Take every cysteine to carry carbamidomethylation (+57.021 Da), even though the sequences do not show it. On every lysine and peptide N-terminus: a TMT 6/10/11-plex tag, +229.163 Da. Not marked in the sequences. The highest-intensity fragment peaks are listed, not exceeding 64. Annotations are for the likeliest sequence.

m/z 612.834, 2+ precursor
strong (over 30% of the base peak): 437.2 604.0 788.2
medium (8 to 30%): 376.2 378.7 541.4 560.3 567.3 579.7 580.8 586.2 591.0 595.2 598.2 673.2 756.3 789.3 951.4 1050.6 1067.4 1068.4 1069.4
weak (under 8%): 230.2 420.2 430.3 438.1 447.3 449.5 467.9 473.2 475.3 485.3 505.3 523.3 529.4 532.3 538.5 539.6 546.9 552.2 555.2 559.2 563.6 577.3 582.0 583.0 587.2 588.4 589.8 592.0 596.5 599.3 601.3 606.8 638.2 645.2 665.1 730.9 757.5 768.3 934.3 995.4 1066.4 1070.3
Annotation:
437.2  y3
552.2  y4
447.3  b2
560.3  b3
673.2  b4
788.2  b5
951.4  b6
1050.6  b7
420.2  y3-NH3
532.3  a3
604.0  precursor-H2O^2
438.1  y3 M+1
789.3  b5 M+1
Peptide matches:
1. GCLLDYVR | 99%
Modifications: only the fixed ones
Chemical formula: C51[13C]4H90N13[15N]O15S
Share of listed intensity explained: 48%
Bond coverage: 6 of 7
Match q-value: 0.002
Source protein: Epidermal growth factor receptor (EGFR, P00533)
Protein positions: 796-803
Species: Homo sapiens
Neutral mass: 1223.653 Da
Residues the ladder does not order: G1-C2

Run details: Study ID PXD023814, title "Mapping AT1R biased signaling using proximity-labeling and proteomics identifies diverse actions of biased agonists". The sample derives from Homo sapiens. Sample details: material: cells (streptavidin-enriched proximity-labeled proteins); genotype: doxycycline-inducible AT1R-APEX overexpression; extract: biotin-streptavidin enrichment; method: TMT multiplexed labeling, Orbitrap. Digestion of the proteins employed trypsin. Fragmentation type: CID. Fragment tolerance: 0.5 m/z.